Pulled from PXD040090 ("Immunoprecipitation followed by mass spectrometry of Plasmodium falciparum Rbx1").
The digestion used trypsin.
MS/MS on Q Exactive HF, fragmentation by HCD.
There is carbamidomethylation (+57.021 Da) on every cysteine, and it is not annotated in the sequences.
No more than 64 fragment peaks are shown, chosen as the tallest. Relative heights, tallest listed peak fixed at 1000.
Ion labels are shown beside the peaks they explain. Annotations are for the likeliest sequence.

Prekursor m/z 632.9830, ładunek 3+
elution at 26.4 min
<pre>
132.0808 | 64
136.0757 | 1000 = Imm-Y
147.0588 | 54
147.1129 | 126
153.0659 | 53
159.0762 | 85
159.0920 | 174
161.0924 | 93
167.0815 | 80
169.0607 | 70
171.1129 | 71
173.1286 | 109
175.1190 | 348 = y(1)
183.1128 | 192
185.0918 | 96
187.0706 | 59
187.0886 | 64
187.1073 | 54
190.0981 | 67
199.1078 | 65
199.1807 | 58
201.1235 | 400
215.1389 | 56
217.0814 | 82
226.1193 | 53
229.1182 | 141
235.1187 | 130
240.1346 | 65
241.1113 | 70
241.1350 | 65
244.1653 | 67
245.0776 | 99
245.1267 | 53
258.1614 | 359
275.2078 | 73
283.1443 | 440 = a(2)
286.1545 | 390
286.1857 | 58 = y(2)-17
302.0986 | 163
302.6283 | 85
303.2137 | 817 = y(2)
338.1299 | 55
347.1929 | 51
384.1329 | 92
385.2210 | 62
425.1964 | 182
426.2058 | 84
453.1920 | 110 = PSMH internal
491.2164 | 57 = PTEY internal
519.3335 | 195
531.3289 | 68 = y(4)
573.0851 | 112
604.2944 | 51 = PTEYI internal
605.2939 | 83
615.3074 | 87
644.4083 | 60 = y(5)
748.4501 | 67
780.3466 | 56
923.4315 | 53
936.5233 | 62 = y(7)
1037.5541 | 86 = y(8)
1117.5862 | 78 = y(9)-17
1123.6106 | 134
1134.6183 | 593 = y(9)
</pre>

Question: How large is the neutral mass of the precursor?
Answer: (m/z − 1.00728) × 3 = 1895.927 Da.

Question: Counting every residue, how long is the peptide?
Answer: It contains 15 residues.

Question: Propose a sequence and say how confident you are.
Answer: FYPSMHPTEYIIDKR, confident, 99%

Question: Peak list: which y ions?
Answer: y1, y2, y4, y5, y7, y8 and y9.